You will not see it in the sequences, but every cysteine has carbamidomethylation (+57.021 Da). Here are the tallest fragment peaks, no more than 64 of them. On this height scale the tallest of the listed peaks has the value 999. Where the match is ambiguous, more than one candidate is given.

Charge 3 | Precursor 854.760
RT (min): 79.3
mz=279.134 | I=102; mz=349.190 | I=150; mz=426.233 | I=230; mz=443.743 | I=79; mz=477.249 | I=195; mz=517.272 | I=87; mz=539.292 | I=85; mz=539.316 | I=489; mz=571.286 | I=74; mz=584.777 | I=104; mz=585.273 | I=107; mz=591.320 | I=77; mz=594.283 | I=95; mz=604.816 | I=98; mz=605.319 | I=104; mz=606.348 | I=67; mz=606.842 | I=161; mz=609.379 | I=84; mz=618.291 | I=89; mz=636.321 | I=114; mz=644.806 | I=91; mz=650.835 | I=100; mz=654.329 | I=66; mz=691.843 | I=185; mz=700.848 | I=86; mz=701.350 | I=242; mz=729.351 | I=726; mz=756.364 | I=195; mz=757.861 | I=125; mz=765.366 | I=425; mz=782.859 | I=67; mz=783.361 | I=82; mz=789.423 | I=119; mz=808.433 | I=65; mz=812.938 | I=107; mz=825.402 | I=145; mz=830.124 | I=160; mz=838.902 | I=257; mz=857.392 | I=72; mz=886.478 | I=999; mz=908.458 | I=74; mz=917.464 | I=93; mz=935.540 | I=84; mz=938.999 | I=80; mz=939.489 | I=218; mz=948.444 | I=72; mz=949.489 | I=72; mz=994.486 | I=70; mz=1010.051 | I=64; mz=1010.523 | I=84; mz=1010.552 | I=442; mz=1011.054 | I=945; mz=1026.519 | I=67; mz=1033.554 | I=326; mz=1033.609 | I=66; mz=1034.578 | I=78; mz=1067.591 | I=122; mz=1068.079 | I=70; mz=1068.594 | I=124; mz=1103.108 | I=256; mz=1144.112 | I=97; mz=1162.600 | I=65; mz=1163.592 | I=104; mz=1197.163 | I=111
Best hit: TYHDVIPISCLTEFPNVVQMAK
Estimated confidence: 0.90
Calculated monoisotopic mass: 2561.2658 Da
Cleavages seen: 9 of 21
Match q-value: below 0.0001
Observed mass: 2561.258 Da
Residues the ladder does not order: T1-I6, P7-I8, C10-T12, N16-V18, M20-K22
Fragment ions: y3 at 349.190, y4 at 477.249, y7 at 789.423, y8 at 886.478, y8^2 at 443.743, y9 at 1033.554, y9^2 at 517.272, y10 at 1162.600, y16^2 at 917.464, b6 at 729.351, b8 at 939.489, b9 at 1026.519, b12^2 at 700.848, b13^2 at 765.366, b14^2 at 838.902, y16-H2O^2 at 908.458, b10-H2O^2 at 584.777, b12-H2O^2 at 691.843, b13-H2O^2 at 756.364, int PISCL at 571.286, b10-H2O^2 M+1 at 585.273

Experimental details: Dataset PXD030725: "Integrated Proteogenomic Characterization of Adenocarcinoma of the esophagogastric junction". Taxon: Homo sapiens. Sample details: material: esophagogastric junction tissue. The proteins had been digested by trypsin. The data come from autoflex.